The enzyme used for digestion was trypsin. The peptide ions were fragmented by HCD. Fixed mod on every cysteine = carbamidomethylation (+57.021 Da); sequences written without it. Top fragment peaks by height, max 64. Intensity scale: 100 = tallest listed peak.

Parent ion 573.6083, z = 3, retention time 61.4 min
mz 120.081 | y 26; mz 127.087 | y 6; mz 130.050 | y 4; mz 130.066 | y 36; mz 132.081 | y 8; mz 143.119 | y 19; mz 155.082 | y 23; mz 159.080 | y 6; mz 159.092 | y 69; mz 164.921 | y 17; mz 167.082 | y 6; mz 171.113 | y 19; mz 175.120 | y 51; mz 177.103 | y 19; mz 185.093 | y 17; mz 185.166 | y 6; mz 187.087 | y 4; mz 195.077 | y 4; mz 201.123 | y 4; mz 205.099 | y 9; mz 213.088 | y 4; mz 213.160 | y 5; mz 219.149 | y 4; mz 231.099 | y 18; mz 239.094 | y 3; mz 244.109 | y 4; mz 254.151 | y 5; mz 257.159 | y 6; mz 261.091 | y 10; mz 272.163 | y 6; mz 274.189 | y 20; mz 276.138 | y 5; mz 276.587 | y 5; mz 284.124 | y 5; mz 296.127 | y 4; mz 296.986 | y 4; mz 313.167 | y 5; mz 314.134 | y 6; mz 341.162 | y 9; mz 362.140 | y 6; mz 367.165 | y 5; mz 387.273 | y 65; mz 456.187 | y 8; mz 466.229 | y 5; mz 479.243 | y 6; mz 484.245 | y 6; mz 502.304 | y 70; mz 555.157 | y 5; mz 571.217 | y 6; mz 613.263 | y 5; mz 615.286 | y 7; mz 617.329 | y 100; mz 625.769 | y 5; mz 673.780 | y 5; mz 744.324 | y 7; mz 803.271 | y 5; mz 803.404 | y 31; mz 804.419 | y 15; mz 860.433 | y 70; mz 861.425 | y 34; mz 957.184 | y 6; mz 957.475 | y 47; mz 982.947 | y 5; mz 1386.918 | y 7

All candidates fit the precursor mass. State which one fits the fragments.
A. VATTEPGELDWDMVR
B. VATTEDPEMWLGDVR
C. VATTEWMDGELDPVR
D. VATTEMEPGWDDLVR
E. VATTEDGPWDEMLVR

Answer: D
Number of matched b and y ions: 4 for A, 4 for B, 4 for C, 11 for D and 5 for E.

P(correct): 99%
Peak identities: 127.087 = internal PG-28, 143.119 = a(2), 155.082 = internal PG, 159.092 = imm(W), 171.113 = b(2), 175.120 = y(1), 185.166 = internal LV-28, 213.088 = internal TE-18, 213.160 = internal LV, 231.099 = internal TE, 244.109 = internal GW, 254.151 = b(3)-18, 257.159 = y(2)-17, 261.091 = internal EM, 272.163 = b(3), 274.189 = y(2), 284.124 = internal EPG, 341.162 = internal PGW, 362.140 = internal TEM, 387.273 = y(3), 456.187 = internal PGWD, 479.243 = y(8)^2, 484.245 = b(5)-18, 502.304 = y(4), 571.217 = internal PGWDD, 615.286 = b(6)-18, 617.329 = y(5), 744.324 = b(7)-18, 803.404 = y(6), 860.433 = y(7), 957.475 = y(8)